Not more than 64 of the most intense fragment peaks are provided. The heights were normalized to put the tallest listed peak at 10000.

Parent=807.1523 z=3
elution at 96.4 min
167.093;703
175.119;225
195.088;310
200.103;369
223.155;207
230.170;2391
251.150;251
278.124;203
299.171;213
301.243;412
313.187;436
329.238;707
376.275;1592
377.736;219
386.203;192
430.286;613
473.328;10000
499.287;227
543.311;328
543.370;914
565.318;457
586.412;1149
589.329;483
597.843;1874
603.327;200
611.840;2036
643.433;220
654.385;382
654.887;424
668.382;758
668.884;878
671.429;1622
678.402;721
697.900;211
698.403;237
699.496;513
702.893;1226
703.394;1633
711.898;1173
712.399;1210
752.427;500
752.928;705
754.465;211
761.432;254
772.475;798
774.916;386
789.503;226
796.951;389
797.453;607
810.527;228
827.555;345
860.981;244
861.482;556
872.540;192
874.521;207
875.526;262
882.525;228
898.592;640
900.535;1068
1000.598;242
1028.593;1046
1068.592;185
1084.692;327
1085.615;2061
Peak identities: 376.28 y1 +K(tmt), 473.33 y2 +P, 586.41 y3 +I, 699.50 y4 +L, 827.56 y5 +Q, 898.59 y6 +A, 1084.69 y8 +SV, 329.24 b1 +(tmt)-V, 430.29 b2 +T, 543.37 b3 +L, 671.43 b4 +Q, 772.48 b5 +T, 900.54 b6 +Q, 1028.59 b7 +Q, 1085.62 b8 +G, 611.84 b9++ +H, 668.38 b10++ +L, 711.90 b11++ +S, 761.43 b12++ +V, 796.95 b13++ +A, 860.98 b14++ +Q, 810.53 y5-NH3, 754.47 b5-H2O, 882.53 b6-H2O, 1068.59 b8-NH3, 603.33 b9-NH3++, 702.89 b11-H2O++, 752.43 b12-H2O++, 301.24 a1, 643.43 a4, 872.54 a6, 1000.60 a7, 167.09 internal-GH-CO, 195.09 internal-GH, 200.10 internal-AQ, 223.16 internal-HL-CO, 251.15 internal-HL, 299.17 internal-VAQ, 313.19 internal-AQL, 386.20 internal-SVAQ, 230.17 whole tag, 668.88 b10++ isotope, 703.39 b11-H2O++ isotope, 712.40 b11++ isotope, 752.93 b12-H2O++ isotope, 797.45 b13++ isotope
Top hit: (tmt)-VTLQTQQGHLSVAQLIPK(tmt)
Match confidence: almost certain
Formula: C103[13C]8H189N27[15N]2O30; Calculated monoisotopic mass: 2418.4364 Da; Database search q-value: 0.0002; Organism: Drosophila melanogaster; Precursor neutral mass: 2418.435 Da

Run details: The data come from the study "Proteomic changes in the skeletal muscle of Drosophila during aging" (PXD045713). Source species: Drosophila melanogaster. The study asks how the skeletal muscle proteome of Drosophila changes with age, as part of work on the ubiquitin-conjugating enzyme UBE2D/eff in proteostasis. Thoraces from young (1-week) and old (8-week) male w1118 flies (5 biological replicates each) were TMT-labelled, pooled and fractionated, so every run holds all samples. Experimental condition: run type: fraction series; strain: w1118; material: thorax (skeletal muscle), male; mixed conditions: age 1 week and 8 weeks; fraction: 9. The enzyme used for digestion was trypsin. Data were collected with HCD fragmentation on Orbitrap Fusion.